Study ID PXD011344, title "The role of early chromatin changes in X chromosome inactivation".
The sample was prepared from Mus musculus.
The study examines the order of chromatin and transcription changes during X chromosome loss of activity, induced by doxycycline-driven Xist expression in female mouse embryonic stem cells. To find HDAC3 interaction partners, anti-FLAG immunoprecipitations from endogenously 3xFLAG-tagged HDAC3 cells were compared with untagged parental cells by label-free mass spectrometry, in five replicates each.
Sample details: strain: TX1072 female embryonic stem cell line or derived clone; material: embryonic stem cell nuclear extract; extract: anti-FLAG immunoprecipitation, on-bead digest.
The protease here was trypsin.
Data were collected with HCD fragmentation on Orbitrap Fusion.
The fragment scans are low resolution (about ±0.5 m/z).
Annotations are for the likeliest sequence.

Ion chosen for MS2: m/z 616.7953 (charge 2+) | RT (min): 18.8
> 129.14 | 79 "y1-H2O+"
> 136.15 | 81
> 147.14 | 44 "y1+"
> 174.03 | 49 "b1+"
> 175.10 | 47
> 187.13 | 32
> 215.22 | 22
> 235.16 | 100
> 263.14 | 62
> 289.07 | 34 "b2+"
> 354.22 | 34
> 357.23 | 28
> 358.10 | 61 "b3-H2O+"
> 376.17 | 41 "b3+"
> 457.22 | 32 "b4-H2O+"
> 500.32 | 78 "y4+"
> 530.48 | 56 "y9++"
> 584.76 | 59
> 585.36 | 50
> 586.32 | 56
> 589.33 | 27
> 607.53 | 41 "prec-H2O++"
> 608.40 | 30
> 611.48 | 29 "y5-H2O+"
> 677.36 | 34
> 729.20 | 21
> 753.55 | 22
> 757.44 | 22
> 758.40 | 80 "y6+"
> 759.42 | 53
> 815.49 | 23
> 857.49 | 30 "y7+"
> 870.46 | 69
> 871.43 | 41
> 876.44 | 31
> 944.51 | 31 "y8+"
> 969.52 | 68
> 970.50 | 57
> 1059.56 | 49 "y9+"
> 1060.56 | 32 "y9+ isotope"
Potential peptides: {"[Acetyl]-MDSVEEPQKK": "firm"}
PTMs: acetylation on the N-terminus; Molecular formula: C51H85N13O20S; Calculated mass: 1231.5755 Da; Error: +0.5 ppm; Share of listed intensity explained: 42%; Bonds covered: 6 of 9; Species: Mus musculus; Residues the ladder does not order: P7-K9